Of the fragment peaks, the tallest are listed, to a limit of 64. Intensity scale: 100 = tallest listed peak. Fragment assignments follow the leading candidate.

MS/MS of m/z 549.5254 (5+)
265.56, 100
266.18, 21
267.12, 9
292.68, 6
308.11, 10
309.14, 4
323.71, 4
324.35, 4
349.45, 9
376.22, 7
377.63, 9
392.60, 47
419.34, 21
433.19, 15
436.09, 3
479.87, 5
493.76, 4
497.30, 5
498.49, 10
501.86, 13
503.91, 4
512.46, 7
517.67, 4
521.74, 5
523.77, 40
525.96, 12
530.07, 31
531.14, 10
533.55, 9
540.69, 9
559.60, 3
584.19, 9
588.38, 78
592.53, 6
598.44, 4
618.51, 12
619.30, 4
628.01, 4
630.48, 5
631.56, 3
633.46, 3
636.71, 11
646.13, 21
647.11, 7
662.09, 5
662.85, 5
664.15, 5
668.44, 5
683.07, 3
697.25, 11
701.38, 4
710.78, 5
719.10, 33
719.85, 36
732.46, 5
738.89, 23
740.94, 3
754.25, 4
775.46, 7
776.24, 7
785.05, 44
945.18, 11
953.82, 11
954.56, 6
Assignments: 265.56 (y(3) 2+) | 376.22 (y(1)) | 377.63 (b(5) 2+) | 419.34 (y(6) 2+) | 433.19 (y(2)) | 530.07 (y(3)) | 531.14 (y(3) isotope) | 584.19 (b(3)) | 588.38 (y(10) 2+) | 697.25 (b(4)) | 719.85 (b(13) 2+) | 785.05 (b(14) 2+) | 953.82 (b(18) 2+)
Call: (tmt)-QILLGPNTGLSGGMPGALPPLPGK(tmt)
Reliability: 90%
Next best: none found
Molecular formula: C119[13C]8H213N29[15N]2O33S; Monoisotopic mass: 2742.5872 Da; Mass error: +1.2 ppm; Cleavages seen: 9 of 23; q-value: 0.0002; From protein: Mitochondrial import receptor subunit TOM22 homolog (Tomm22, Q9CPQ3); Measured neutral mass: 2742.591 Da

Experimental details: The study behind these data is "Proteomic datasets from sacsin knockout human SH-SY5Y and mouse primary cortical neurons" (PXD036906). Origin (species): Mus musculus. Protein cleavage by trypsin. Method used for fragmentation: CID. MS2 resolution: low (0.5 m/z tolerance).